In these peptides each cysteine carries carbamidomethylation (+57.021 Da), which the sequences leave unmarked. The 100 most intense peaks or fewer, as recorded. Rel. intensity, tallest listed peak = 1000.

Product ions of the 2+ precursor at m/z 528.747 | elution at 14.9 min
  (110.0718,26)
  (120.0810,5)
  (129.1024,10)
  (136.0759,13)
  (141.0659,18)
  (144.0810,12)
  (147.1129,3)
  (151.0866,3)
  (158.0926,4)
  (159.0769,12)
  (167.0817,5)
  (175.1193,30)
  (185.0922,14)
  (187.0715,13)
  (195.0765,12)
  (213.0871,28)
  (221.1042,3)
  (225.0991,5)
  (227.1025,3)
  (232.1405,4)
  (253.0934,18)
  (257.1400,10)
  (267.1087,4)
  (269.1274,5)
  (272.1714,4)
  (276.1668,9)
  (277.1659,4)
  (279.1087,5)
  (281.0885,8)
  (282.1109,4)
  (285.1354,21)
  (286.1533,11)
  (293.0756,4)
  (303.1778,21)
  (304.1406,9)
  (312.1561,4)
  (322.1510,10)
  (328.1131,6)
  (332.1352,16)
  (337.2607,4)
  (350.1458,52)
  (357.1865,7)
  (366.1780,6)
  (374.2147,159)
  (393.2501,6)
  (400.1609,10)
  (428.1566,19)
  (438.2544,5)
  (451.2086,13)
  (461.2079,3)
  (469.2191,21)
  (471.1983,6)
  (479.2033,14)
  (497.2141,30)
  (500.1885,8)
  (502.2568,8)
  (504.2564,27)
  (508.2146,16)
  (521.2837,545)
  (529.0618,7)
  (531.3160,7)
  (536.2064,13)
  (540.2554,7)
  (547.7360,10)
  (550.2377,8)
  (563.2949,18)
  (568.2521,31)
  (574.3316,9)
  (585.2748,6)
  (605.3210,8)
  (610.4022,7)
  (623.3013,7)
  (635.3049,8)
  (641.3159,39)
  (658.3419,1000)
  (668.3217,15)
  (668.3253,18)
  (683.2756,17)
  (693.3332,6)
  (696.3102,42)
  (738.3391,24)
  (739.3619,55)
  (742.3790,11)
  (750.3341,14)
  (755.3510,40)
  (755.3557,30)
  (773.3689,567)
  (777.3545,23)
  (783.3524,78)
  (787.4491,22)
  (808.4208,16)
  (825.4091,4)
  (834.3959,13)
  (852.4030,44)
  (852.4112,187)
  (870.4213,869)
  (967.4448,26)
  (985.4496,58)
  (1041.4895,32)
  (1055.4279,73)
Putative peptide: ADPDHFAQR
Probability: 99%
Alternatives: none in contention
Formula: C45H65N15O15; Cleavages seen: 8 of 8; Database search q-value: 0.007; Protein's organism: Homo sapiens; Neutral mass: 1055.479 Da
Annotation: immonium H = 110.07; immonium F = 120.08; y1-NH3 = 158.09; a2 = 159.08; y1 = 175.12; int(DP-CO) = 185.09; b2 = 187.07; int(DP) = 213.09; int(DH-CO) = 225.10; int(DH) = 253.09; int(HF-CO) = 257.14; int(HF) = 285.14; y2-NH3 = 286.15; y2 = 303.18; int(DPD) = 328.11; int(PDH) = 350.15; y3-NH3 = 357.19; y3 = 374.21; int(DHF) = 400.16; int(DHFA) = 471.20; int(PDHF) = 497.21; y4-NH3 = 504.26; a5 = 508.21; y4 = 521.28; b5 = 536.21; int(PDHFA) = 568.25; y5-NH3 = 641.32; y5 = 658.34; b6 = 683.28; int(PDHFAQ) = 696.31; y6-H2O = 755.36; y6 = 773.37; y7-H2O = 852.41; y7 = 870.42; y8-H2O = 967.44; y8 = 985.45

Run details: The biological material was derived from Homo sapiens. Peptides were produced with trypsin as the protease. The data come from Q Exactive.